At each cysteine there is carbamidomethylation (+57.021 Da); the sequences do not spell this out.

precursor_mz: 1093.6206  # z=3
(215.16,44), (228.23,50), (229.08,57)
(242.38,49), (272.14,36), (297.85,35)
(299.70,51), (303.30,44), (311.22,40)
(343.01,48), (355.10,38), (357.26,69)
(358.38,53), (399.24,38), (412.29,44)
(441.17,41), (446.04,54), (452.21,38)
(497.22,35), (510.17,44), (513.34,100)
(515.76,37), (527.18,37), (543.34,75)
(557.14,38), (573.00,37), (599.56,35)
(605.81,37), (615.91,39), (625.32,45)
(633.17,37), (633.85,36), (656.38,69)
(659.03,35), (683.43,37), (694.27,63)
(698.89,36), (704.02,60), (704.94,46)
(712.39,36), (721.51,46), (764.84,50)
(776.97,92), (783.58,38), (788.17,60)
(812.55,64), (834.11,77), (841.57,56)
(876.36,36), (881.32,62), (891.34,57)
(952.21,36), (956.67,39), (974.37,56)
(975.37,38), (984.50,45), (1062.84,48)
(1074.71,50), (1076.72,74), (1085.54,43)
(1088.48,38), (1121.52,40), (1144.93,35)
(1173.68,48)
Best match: KLDGVLGVVEAETLQIILGTGVVNHVTAAFSK, probability 90%
PTMs: none; Molecular formula: C148H248N38O45; Calculated mass: 3277.8286 Da; Protein match: Putative PTS system EIIBC component YbbF (ybbF, Q797S1); Location: 51-82; Measured neutral mass: 3277.840 Da
Fragment annotation:
513.34  b5
357.26  b3
974.37  y9
984.50  y19^2+
452.21  y4
683.43  b7

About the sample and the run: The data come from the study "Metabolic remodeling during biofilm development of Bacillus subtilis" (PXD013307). The sample originates from Bacillus subtilis subsp. subtilis NCIB 3610 = ATCC 6051 = DSM 10. Experimental condition: strain: NCIB 3610; material: pellicle biofilm cells; time: 32 h. Digestion of the proteins employed trypsin. MS2 fragmentation method: HCD. Fragment masses are of low resolution, good to about 0.5 m/z.